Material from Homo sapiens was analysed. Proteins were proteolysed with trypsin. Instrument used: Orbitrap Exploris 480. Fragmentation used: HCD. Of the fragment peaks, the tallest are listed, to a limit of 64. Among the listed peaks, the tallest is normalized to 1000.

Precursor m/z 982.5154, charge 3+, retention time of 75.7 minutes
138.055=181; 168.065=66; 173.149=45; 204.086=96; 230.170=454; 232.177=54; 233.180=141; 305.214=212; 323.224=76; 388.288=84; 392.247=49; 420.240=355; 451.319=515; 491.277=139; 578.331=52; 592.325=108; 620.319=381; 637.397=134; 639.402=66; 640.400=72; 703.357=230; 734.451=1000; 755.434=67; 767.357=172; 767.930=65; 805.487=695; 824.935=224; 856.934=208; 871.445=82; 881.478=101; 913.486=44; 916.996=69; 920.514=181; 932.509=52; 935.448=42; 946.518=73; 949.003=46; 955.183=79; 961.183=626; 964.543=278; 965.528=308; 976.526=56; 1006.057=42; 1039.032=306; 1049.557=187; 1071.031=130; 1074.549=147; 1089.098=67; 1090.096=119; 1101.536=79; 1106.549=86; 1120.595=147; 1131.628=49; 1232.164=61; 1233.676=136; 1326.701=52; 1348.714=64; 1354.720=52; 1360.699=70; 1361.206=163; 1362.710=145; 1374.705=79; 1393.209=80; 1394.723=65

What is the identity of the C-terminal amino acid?
K (lysine).

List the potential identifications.
[TMTpro]-DAEM[Oxidation]PATEK[TMTpro]DLAEDAPWK[TMTpro], almost certain, 99%

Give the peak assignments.
734.451 [y(3)], 805.487 [y(4)], 961.183 [precursor-64^3], 451.319 [y(1)], 620.319 [b(3)], 420.240 [b(1)], 703.357 [b(4)-64], 305.214 [whole tag], 856.934 [b(10)^2], 1049.557 [y(6)], 920.514 [y(5)], 767.357 [b(4)], 1120.595 [y(7)], 491.277 [b(2)], 1233.676 [y(8)], 637.397 [y(2)], 1071.031 [b(14)^2], 1090.096 [y(14)^2], 592.325 [a(3)], 1106.549 [b(15)^2], 871.445 [b(6)-64], 1101.536 [b(8)-64], 946.518 [y(11)-18^2], 1348.714 [y(9)], 392.247 [a(1)], 949.003 [b(12)^2], 935.448 [b(6)], 1006.057 [y(12)^2]